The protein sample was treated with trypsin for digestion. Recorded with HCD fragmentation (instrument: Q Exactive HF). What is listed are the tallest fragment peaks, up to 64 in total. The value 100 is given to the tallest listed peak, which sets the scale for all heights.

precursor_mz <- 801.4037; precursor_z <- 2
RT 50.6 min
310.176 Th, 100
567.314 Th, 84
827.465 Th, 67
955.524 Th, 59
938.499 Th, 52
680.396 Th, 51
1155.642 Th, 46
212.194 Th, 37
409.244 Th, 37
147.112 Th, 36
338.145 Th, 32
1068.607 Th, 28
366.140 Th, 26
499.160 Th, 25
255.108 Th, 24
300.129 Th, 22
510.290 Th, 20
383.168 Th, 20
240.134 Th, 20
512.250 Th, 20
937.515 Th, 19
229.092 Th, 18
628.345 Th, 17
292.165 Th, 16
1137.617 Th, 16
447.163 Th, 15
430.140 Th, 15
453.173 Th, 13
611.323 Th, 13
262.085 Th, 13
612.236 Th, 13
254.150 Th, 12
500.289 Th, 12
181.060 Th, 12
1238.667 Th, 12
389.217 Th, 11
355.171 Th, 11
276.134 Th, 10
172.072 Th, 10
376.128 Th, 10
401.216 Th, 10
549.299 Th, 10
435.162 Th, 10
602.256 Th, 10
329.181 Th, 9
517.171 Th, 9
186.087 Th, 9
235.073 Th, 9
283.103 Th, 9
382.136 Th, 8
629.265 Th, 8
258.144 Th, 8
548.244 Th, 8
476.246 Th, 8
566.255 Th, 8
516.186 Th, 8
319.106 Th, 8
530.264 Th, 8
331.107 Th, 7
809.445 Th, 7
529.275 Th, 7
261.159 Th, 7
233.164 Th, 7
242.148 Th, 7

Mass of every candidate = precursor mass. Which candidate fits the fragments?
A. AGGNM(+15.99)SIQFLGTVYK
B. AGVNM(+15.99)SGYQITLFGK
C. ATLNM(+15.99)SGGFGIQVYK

A. b and y ion matches: 13 for A, 1 for B and 3 for C.

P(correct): 99%
Identified fragments: y1 147.112, GN internal 172.072, b3 186.087, GGN internal 229.092, FL-CO internal 233.164, M(+15.99)S internal 235.073, GTV-H2O internal 240.134, IQ internal 242.148, GTV internal 258.144, FL internal 261.159, NM(+15.99) internal 262.085, QF internal 276.134, b4-NH3 283.103, y2-H2O 292.165, b4 300.129, y2 310.176, GNM(+15.99) internal 319.106, SIQ internal 329.181, GGNM(+15.99) internal 376.128, b5-CH4SO 383.168, IQF internal 389.217, y3 409.244, b5-NH3 430.140, b5 447.163, SIQF internal 476.246, y4 510.290, b6-H2O 516.186, b6-NH3 517.171, y5-H2O 549.299, y5 567.314, b7-H2O 629.265, y6 680.396, y7 827.465, y8-H2O 937.515, y8-NH3 938.499, y8 955.524, y9 1068.607, y10 1155.642